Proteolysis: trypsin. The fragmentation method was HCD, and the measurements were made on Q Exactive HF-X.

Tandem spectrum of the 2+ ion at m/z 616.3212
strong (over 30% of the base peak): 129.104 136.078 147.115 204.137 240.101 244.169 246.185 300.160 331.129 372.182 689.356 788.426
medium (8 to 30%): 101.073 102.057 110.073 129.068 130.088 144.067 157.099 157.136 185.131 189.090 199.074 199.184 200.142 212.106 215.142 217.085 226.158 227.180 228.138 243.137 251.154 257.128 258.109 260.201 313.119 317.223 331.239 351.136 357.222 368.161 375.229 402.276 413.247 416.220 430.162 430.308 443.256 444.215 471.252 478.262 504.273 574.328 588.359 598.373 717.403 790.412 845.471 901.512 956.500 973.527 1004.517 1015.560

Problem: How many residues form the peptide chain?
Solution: Length: 11 residues.

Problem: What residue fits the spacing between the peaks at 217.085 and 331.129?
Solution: It works out to 114.044, which fits asparagine (N) (residue mass 114.043).

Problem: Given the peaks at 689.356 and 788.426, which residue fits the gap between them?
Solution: They sit 99.070 apart, and that matches valine (V) (residue mass 99.068).

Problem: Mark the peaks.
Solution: 101.073 imm(Q); 129.104 y(1)-18; 130.088 y(1)-17; 147.115 y(1); 189.090 a(2); 199.074 b(2)-18; 217.085 b(2); 260.201 y(2); 300.160 internal-DAL; 313.119 b(3)-18; 331.129 b(3); 331.239 y(3); 416.220 a(4); 430.162 internal-DQDA; 444.215 b(4); 574.328 y(5); 689.356 y(6); 788.426 y(7); 901.512 y(8); 1015.560 y(9)

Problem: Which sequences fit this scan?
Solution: DTNIVDQDALK, 0.99

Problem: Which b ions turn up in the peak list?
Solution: b2, b3 and b4.